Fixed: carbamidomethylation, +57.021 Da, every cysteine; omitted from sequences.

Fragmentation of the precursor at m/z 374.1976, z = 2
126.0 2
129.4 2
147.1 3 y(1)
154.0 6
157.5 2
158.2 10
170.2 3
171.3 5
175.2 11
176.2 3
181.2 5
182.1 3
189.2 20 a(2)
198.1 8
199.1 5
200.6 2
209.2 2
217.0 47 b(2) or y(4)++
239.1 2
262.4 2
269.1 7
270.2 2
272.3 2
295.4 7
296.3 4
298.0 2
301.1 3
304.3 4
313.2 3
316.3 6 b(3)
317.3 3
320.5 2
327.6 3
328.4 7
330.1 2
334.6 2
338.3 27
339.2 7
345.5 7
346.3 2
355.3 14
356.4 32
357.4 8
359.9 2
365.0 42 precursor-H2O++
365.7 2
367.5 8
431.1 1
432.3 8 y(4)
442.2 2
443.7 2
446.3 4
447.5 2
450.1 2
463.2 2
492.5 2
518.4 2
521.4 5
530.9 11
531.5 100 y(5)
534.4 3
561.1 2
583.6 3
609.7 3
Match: SEVDAVK (more likely than not)
Measured neutral mass: 746.381 Da

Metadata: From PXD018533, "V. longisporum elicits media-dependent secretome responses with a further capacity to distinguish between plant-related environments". organism=Verticillium longisporum. Conditions of this sample: strain: Vl43; material: culture supernatant (exoproteome); medium: simulated xylem medium; time: 4 days in test medium after 4 days pre-culture. For digestion, trypsin was used. Tandem mass spectra were obtained on LTQ Orbitrap Velos by means of CID fragmentation. Fragment m/z values are accurate only to about 0.5.